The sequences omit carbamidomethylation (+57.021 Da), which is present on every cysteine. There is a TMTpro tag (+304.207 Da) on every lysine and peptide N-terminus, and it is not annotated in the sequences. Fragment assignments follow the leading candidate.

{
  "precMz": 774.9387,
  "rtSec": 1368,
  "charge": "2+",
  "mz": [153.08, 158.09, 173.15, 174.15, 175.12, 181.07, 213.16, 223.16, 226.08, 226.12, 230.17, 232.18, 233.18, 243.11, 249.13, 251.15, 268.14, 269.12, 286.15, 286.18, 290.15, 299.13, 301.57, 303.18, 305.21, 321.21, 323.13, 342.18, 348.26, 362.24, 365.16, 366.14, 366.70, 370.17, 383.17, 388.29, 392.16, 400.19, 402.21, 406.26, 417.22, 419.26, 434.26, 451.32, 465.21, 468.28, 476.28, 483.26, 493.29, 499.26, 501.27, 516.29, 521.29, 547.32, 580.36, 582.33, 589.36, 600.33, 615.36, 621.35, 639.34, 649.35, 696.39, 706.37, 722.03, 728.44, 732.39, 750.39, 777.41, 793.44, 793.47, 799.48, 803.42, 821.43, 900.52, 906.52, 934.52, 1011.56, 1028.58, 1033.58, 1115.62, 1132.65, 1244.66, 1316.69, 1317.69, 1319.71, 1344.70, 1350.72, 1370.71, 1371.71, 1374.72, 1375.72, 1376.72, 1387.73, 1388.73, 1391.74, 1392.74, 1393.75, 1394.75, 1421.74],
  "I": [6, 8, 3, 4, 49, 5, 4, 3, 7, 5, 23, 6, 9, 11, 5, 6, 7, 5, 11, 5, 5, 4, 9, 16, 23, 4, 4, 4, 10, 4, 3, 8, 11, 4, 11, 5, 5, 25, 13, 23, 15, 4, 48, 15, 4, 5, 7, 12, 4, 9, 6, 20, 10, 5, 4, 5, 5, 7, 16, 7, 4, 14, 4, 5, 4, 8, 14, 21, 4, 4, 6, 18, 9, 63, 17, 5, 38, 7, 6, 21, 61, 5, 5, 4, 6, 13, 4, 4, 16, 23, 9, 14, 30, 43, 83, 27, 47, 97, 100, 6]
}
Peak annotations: y1 +R at 175.12, y2 +Q at 303.18, y3 +N at 417.22, y4 +V at 516.29, y5 +V at 615.36, y6 +L at 728.44, y7 +A at 799.48, y8 +T at 900.52, y9 +Q at 1028.58, y10 +S at 1115.62, b1 +E at 434.26, b2 +S at 521.29, b3 +Q at 649.35, b4 +T at 750.39, b5 +A at 821.43, b6 +L at 934.52, b7 +V at 1033.58, b8 +V at 1132.65, y1-NH3 at 158.09, y2-NH3 at 286.15, y3-NH3 at 400.19, y4-NH3 at 499.26, y9-NH3 at 1011.56, b4-H2O at 732.39, b5-H2O at 803.42, a1 at 406.26, a2 at 493.29, a3 at 621.35, a5 at 793.44, a6 at 906.52, int(TAL) at 286.18, int(VNQ) at 342.18, cleaved tag at 305.21
Call: ESQTALVVNQR, very strong, 99%
PTMs: only the fixed ones
Matched intensity: 42%
From protein: Transmembrane protein 100 (Tmem100, Q569C0)
Protein positions: 120-130
Observed mass: 1547.863 Da
Residues the ladder does not order: none

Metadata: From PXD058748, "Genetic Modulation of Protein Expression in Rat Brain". Biological source: Rattus norvegicus. Whole brain lysed in urea, Lys-C and trypsin digestion, 11-plex or 16-plex TMT labelling, offline basic reversed-phase fractionation, acidic LC-MS/MS on Orbitrap Fusion. The sample: material: whole brain. The protease used was trypsin. The fragmentation method was HCD, and the measurements were made on Orbitrap Fusion.